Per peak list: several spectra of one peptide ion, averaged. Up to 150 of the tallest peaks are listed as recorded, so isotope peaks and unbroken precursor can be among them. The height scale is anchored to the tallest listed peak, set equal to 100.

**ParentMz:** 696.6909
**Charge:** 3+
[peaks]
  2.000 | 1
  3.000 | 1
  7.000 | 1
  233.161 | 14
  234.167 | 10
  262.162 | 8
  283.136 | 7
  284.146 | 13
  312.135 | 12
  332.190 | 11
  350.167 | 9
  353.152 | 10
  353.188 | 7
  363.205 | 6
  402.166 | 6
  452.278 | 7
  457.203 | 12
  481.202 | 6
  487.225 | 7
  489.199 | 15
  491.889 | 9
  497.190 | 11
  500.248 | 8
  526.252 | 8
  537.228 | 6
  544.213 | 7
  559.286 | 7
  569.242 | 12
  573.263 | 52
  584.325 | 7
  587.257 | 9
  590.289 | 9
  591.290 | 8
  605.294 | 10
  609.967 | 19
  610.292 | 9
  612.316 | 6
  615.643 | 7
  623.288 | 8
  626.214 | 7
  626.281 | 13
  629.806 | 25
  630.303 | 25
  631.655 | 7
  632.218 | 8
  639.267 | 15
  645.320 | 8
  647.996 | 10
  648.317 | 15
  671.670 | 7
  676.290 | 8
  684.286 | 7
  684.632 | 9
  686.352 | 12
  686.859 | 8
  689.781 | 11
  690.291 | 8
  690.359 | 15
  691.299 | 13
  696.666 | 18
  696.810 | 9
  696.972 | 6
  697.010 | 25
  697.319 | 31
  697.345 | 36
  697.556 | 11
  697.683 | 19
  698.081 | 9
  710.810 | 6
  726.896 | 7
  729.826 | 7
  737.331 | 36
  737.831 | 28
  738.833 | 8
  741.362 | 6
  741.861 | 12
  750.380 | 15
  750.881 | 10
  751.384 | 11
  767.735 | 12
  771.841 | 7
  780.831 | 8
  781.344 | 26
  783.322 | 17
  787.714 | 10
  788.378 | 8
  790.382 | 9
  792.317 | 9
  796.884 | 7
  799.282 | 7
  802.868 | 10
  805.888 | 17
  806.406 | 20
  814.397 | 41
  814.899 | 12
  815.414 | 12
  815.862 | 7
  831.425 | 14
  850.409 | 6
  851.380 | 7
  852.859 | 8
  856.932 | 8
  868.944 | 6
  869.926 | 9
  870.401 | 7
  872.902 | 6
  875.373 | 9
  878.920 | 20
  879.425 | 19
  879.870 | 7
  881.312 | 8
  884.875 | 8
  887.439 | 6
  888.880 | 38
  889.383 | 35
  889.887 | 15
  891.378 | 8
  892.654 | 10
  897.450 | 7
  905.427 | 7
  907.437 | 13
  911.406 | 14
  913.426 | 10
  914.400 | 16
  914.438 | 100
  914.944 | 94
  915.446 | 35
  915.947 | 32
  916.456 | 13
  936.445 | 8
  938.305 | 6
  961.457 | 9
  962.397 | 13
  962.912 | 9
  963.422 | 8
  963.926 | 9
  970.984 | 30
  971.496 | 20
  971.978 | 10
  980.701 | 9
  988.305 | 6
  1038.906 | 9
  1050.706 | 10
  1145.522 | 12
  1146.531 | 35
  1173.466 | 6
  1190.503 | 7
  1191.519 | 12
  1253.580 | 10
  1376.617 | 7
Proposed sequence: FLAEQQLLPHKFEEAC(cam)K
How sure: 99%
Lower-ranked matches: none in contention
Elemental formula: C95H146N24O27S
Bond coverage: 11 of 16
Order not fixed by the main ion series: P9-H10, E13-K17
What each peak is:
- 914.438: y15++
- 914.944: y15++ iso1
- 573.263: y9++
- 814.397: y13++
- 915.446: y15++ iso2
- 915.947: y15++ iso3
- 970.984: y16++
- 629.806: y10++
- 630.303: y10++ iso1
- 971.496: y16++ iso1
- 878.920: y14++
- 609.967: y15+++
- 879.425: y14++ iso1
- 783.322: y6
- 805.888: y13-NH3++
- 489.199: y4-H2O
- 750.380: y12++
- 233.161: a2
- 911.406: y7
- 457.203: int(AEQQ)
- 814.899: y13++ iso1
- 686.352: y11++
- 815.414: y13++ iso2
- 1145.522: y9
- 741.861: y12-NH3++
- 332.190: b3
- 751.384: y12++ iso2
- 750.881: y12++ iso1
- 610.292: y15+++ iso1
- 869.926: y14-H2O++
- 686.859: y11++ iso1
- 905.427: y15-H2O++
- 870.401: y14-NH3++
- 726.896: b12++
- 452.278: int(QLLP)
- 741.362: y12-H2O++
- 363.205: int(PHK)

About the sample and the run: Material from Zea mays was analysed. Frag. method: CID.